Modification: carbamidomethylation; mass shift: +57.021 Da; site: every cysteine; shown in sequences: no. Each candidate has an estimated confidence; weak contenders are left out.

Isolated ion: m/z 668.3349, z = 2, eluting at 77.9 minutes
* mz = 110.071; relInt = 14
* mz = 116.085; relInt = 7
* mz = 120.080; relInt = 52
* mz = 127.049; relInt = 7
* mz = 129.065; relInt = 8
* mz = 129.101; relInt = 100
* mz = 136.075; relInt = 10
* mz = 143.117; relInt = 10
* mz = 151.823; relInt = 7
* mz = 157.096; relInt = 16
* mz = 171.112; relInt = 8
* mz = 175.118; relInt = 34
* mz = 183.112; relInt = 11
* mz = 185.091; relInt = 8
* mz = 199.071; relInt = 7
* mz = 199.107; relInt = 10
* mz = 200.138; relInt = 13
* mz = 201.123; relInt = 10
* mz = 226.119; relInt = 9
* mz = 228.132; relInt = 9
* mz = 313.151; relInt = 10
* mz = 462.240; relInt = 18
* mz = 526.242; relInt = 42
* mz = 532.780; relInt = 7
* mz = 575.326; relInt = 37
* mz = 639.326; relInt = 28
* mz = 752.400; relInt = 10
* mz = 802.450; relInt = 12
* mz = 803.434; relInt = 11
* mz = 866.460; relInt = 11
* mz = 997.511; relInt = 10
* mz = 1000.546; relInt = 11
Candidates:
1. GVDPTNLLGM(ox)FR, near certain
Elemental formula: C58H94N16O18S
Theoretical neutral mass: 1334.6653 Da
Precursor mass error: -7.5 ppm
Intensity explained: 73%
From protein: Branched-chain alpha keto acid dehydrogenase E1 alpha subunit (bkdA1, Q9XA60)
Residues whose order the peaks leave open: G1-V2, P4-T5, G9-F11
Fragment annotation: 129.10 (a2), 120.08 (F immonium), 526.24 (y4), 575.33 (y5-CH4SO), 175.12 (y1), 639.33 (y5), 157.10 (b2), 200.14 (internal-NL-CO), 802.45 (y7-CH4SO), 866.46 (y7), 752.40 (y6), 313.15 (internal-PTN), 143.12 (internal-LG-CO), 199.11 (internal-PT), 228.13 (internal-NL), 171.11 (internal-LG), 532.78 (y9(2+))

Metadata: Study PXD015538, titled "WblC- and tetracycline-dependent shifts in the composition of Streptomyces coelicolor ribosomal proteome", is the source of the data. organism=Streptomyces coelicolor A3(2). The study tests whether the antibiotic-responsive transcription factor WblC (WhiB7) changes the protein composition of ribosomes during tetracycline stress in Streptomyces coelicolor. 70S ribosome fractions from untreated wild type, tetracycline-treated wild type and tetracycline-treated ΔwblC cells were compared by label-free quantitative proteomics. Conditions of this sample: strain: A3(2); material: 70S ribosome fraction; genotype: wblC deletion mutant; treatment: tetracycline; dose: 0.25 µg/ml; time: 2 h. The enzyme used for digestion was trypsin. Precursors were fragmented using HCD; instrument: Q Exactive.